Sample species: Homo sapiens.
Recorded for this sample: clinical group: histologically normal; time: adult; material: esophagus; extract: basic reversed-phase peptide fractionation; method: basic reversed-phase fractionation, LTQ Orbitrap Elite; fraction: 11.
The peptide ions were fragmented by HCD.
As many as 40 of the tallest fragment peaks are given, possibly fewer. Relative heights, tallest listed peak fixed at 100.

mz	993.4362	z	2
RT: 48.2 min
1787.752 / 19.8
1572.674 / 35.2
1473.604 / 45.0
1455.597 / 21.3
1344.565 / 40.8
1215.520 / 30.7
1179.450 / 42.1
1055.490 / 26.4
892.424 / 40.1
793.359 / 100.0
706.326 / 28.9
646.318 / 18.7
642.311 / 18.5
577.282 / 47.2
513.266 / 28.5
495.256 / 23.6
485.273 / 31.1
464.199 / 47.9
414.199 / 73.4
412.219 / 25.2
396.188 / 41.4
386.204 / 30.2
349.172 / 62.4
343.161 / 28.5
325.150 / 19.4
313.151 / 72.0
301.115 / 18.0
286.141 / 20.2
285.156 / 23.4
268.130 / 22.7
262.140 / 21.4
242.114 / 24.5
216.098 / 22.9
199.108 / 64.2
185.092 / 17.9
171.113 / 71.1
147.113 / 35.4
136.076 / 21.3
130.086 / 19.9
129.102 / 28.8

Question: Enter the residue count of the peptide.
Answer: 18 residues long.

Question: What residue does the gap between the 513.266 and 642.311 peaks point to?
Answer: Peak-to-peak difference 129.045; matches glutamate (E), residue mass 129.043.

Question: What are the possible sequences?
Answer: TPSGAVEEC[Carbamidomethyl]YVSELDSDK (high, 99%)

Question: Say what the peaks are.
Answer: 129.102: y1-H2O, 130.086: y1-NH3, 136.076: immonium Y, 147.113: y1, 171.113: a2, 185.092: internal PS, 199.108: b2, 216.098: internal SGA, 242.114: internal PSG, 262.140: y2, 268.130: b3-H2O, 286.141: b3, 313.151: internal PSGA, 325.150: b4-H2O, 343.161: b4, 349.172: y3, 386.204: a5, 396.188: b5-H2O, 412.219: internal PSGAV, 414.199: b5, 464.199: y4, 485.273: a6, 495.256: b6-H2O, 513.266: b6, 577.282: y5, 642.311: b7, 706.326: y6, 793.359: y7, 892.424: y8, 1055.490: y9, 1215.520: y10, 1344.565: y11, 1455.597: y12-H2O, 1473.604: y12, 1572.674: y13, 1787.752: y16

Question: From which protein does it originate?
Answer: Filamin-C (FLNC, Q14315), residues 2446 to 2463.

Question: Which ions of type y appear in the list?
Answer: y1, y2, y3, y4, y5, y6, y7, y8, y9, y10, y11, y12, y13 and y16.

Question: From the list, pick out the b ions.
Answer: b2, b3, b4, b5, b6 and b7.

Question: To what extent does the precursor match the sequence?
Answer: Taking 993.4359 as the calculated m/z, the error equals +0.3 ppm.